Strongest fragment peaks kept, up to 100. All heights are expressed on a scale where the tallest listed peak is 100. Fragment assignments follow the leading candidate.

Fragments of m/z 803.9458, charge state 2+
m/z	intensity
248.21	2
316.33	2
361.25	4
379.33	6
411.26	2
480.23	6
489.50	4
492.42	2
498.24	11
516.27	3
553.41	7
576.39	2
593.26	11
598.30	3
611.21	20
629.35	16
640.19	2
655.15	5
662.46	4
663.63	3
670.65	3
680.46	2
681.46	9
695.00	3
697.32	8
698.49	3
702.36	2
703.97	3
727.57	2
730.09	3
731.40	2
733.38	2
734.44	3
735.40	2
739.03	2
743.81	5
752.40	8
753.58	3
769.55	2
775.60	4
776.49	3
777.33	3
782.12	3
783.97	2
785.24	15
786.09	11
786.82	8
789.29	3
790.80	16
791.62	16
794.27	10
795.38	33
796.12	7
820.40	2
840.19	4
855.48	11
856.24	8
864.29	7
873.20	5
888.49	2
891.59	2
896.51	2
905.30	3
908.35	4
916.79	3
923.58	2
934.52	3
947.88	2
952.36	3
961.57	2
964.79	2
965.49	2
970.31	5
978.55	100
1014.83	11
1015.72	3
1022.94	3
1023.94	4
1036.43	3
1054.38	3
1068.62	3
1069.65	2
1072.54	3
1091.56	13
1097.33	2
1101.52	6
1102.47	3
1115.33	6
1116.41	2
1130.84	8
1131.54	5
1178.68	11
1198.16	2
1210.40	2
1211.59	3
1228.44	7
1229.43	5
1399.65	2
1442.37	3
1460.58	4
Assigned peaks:
ion	m/z
y5	553.41
y6 +Q	681.46
y7 +I	794.27
y9 +PS	978.55
y10 +L	1091.56
y11 +S	1178.68
b5	516.27
b6 +L	629.35
y9-NH3	961.57
b4-H2O	411.26
b5-H2O	498.24
b6-H2O	611.21
Suggested sequence: SIDLSLPSIQGSYVK, probability 0.90
PTMs: none
Theoretical neutral mass: 1605.8614 Da
Error: +9.7 ppm
Intensity explained: 34%
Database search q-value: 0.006
Observed mass: 1605.877 Da

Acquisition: Species in the dataset: Bathymodiolus thermophilus and Bathymodiolus azoricus. Sample details: material: gill tissue. The protease here was trypsin. Fragments were measured at unit resolution, so match them within 0.5 m/z.